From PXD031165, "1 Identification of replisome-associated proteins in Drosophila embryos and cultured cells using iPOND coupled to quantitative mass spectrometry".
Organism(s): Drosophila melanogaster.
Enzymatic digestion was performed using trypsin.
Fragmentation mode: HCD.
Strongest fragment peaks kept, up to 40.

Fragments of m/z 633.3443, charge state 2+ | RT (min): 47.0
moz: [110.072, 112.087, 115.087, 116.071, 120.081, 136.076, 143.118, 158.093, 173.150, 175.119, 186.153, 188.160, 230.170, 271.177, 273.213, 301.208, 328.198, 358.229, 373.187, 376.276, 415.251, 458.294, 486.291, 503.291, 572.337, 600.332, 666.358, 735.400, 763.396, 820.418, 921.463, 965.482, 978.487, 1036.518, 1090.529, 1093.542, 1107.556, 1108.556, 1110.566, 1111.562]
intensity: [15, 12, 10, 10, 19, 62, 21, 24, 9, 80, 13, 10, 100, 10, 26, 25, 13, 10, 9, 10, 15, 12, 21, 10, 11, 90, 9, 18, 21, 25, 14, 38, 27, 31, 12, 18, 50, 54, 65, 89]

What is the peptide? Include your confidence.
[TMT6plex]-AGGANYGTGIR [confident]

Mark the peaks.
imm R-NH3 at 112.087, imm Y at 136.076, y1-NH3 at 158.093, y1 at 175.119, cleaved tag at 230.170, y2-NH3 at 271.177, a1 at 273.213, b1 at 301.208, y3-NH3 at 328.198, b2 at 358.229, b3 at 415.251, a4 at 458.294, b4 at 486.291, y5 at 503.291, a5 at 572.337, b5 at 600.332, y6 at 666.358, a6 at 735.400, b6 at 763.396, b7 at 820.418, b8 at 921.463, y10 at 965.482, b9 at 978.487

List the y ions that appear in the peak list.
y1, y5, y6 and y10.